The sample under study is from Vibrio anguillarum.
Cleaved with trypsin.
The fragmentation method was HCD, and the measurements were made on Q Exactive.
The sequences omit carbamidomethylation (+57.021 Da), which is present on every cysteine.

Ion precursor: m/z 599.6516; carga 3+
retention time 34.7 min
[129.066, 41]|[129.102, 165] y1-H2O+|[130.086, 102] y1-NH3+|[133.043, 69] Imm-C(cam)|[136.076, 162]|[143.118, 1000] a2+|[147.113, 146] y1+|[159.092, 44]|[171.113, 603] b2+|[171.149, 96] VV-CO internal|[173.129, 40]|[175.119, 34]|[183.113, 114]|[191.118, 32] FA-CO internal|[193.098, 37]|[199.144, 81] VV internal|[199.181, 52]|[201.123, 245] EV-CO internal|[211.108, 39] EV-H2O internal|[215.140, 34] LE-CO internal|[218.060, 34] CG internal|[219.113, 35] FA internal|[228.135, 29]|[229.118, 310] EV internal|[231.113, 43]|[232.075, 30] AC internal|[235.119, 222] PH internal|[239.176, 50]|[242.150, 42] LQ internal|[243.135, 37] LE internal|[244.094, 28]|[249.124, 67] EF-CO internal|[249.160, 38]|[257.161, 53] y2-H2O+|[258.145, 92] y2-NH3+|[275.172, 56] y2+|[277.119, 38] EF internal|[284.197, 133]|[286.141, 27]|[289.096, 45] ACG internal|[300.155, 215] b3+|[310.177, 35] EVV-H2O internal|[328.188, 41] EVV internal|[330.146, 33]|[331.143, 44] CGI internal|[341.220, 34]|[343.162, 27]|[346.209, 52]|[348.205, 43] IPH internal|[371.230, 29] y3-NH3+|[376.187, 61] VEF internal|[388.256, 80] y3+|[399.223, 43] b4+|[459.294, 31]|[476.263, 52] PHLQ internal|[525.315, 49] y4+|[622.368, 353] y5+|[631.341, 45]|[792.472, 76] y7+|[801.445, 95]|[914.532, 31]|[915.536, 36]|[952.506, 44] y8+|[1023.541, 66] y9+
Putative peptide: GLEVVEFACGIPHLQK (confident, 99%)
Modifications: only the fixed ones
Precursor mass error: +2.2 ppm
Intensity explained: 80%
Backbone bonds with an ion: 11 of 15
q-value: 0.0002
Probably co-isolated: IGIIGLGDIAQK, charge 2, m/z 599.37; its peaks: b3+ 284.20, y3+ 346.21, y4+ 459.29, y6+ 631.34, y8+ 801.45, y9+ 914.53